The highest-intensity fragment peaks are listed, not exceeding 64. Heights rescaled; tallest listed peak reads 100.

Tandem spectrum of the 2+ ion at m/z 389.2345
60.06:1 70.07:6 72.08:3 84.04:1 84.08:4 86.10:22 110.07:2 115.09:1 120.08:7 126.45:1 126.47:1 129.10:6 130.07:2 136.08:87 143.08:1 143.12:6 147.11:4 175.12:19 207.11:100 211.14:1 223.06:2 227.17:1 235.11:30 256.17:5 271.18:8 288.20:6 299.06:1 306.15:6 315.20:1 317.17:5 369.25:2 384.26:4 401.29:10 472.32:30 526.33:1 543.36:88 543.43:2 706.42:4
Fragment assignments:
* 175.12 = y1 +R
* 288.20 = y2 +L
* 401.29 = y3 +L
* 472.32 = y4 +A
* 543.36 = y5 +A
* 706.42 = y6 +Y
* 235.11 = b2 +AY
* 306.15 = b3 +A
* 271.18 = y2-NH3
* 384.26 = y3-NH3
* 526.33 = y5-NH3
* 207.11 = a2
* 115.09 = internal-AA-CO
* 143.08 = internal-AA
* 227.17 = internal-LL
* 256.17 = internal-AAL
* 369.25 = internal-AALL
* 86.10 = immonium L/I
* 136.08 = immonium Y
Best hit: AYAALLR
Reliability: very strong
Modified residues: none
Molecular formula: C36H60N10O9
Calculated monoisotopic mass: 776.4545 Da
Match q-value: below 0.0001
Protein's organism: Sordaria macrospora
Residues the ladder does not order: none

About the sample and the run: Sample: Sordaria macrospora. Experimental condition: strain: R19027 (wild type); genotype: wild type; genome: PRJNA391581; material: mycelium; time: 7 days; medium: BMM liquid medium; method: trypsin digestion, pH 8. Protease: trypsin.